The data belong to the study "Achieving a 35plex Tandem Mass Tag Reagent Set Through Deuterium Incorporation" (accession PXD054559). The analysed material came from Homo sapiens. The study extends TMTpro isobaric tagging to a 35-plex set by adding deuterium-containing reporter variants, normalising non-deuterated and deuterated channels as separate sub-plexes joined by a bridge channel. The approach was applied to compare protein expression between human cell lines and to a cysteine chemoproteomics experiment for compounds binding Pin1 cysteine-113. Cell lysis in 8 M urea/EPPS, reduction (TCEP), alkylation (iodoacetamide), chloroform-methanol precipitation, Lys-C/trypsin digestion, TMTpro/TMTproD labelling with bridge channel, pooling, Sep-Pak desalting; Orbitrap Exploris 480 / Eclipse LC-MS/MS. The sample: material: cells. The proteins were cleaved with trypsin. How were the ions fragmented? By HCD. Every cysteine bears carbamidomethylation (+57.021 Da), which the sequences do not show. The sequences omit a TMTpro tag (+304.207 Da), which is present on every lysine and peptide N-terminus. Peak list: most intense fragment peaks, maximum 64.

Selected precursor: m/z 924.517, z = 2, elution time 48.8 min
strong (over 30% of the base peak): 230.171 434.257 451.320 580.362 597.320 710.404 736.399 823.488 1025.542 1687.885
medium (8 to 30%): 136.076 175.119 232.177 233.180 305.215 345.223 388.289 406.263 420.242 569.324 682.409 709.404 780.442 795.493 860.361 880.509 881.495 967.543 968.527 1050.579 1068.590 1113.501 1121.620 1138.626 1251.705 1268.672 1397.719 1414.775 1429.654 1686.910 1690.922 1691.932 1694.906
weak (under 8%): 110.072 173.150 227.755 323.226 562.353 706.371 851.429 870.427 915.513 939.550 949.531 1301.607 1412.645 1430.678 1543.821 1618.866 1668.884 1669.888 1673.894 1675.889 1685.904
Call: EYLLGSTAEEK [0.99]
Chemical formula: C70[13C]14H136N14[15N]4O27
Share of listed intensity explained: 69%
Protein: Eukaryotic translation elongation factor 1 epsilon-1 (EEF1E1, O43324)
Fragment matches: 136.076 -> imm. Y, 305.215 -> tag ion, 406.263 -> a1, 434.257 -> b1, 451.320 -> y1, 562.353 -> y2-H2O, 569.324 -> a2, 580.362 -> y2, 597.320 -> b2, 682.409 -> a3, 709.404 -> y3, 710.404 -> b3, 780.442 -> y4, 795.493 -> a4, 823.488 -> b4, 880.509 -> b5, 881.495 -> y5, 915.513 -> precursor-H2O^2+, 939.550 -> a6, 949.531 -> b6-H2O, 967.543 -> b6, 968.527 -> y6, 1025.542 -> y7, 1050.579 -> b7-H2O, 1068.590 -> b7, 1121.620 -> b8-H2O, 1138.626 -> y8, 1251.705 -> y9, 1268.672 -> b9, 1397.719 -> b10, 1414.775 -> y10